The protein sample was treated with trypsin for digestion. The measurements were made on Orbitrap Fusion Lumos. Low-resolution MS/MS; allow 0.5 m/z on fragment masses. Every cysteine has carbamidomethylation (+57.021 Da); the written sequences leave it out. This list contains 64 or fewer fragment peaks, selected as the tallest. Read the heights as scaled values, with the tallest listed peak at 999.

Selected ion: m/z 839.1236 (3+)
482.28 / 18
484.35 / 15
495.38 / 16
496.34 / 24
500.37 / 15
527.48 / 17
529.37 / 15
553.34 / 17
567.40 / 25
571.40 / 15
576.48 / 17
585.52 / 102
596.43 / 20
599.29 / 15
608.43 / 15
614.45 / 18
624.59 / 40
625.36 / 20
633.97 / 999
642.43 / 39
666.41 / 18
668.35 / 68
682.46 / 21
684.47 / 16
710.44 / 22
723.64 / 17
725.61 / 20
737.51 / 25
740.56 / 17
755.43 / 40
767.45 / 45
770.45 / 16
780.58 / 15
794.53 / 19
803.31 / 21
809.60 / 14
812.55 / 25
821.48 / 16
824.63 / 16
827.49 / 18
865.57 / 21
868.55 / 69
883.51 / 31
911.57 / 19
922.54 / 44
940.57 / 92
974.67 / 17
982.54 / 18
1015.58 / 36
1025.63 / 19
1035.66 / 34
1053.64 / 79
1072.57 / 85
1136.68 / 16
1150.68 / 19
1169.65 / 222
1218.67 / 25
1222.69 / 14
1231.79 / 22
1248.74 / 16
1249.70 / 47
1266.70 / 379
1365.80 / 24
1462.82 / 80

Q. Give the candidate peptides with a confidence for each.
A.
- AASLGELIGAGLPVPPGFTVTAGTYR (99%)

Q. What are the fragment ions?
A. 496.34 (y4); 567.40 (y5); 585.52 (y11^2); 633.97 (y12^2); 642.43 (b7); 668.35 (y6); 737.51 (b8-18); 755.43 (b8); 767.45 (y7); 812.55 (b9); 865.57 (b10-18); 868.55 (y8); 883.51 (b10); 922.54 (b11-18); 940.57 (b11); 1015.58 (y9); 1035.66 (b12-18); 1053.64 (b12); 1072.57 (y10); 1150.68 (b13); 1169.65 (y11); 1231.79 (b14-18); 1266.70 (y12); 1365.80 (y13); 1462.82 (y14)

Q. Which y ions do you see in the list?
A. y4, y5, y6, y7, y8, y9, y10, y11, y12, y13 and y14.

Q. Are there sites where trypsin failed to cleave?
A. No missed cleavages.

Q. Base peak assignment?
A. m/z 633.97 is labelled y12^2, which refers to the last 12 residues (PPGFTVTAGTYR), charge 2+.

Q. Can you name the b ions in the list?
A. b7, b8, b9, b10, b11, b12 and b13.